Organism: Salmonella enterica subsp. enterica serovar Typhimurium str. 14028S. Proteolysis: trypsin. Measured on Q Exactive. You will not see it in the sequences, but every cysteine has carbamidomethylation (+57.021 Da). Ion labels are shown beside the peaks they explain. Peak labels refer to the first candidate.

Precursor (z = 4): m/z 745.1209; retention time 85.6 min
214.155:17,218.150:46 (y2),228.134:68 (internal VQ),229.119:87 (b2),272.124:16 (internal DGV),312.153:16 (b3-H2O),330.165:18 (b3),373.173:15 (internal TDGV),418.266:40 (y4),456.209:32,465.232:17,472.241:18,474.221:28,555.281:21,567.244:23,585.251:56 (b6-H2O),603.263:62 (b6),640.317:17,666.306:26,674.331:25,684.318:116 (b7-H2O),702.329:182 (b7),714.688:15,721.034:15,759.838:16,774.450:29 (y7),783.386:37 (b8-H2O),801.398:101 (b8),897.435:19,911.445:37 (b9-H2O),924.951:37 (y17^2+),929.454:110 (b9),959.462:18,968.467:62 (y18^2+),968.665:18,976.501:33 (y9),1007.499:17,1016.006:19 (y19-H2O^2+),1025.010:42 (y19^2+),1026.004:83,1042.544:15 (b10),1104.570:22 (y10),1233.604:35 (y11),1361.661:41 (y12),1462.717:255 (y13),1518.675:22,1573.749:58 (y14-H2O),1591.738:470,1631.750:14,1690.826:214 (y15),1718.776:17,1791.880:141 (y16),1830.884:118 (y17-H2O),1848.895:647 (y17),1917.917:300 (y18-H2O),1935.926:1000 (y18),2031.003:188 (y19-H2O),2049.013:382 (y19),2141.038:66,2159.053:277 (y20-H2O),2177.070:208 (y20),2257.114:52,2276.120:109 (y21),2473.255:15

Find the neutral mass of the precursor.
Using (m/z − 1.00728) × 4, the mass is 2976.454 Da.

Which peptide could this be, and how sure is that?
VETTDGVVQLSGTVETQEQSDRAESIAK - 99%

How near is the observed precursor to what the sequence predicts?
The calculated m/z equals 745.1204; accordingly, the error equals +0.7 ppm.

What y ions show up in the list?
y2, y4, y7, y9, y10, y11, y12, y13, y15, y16, y17, y18, y19, y20 and y21.

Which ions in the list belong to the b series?
b2, b3, b6, b7, b8, b9 and b10.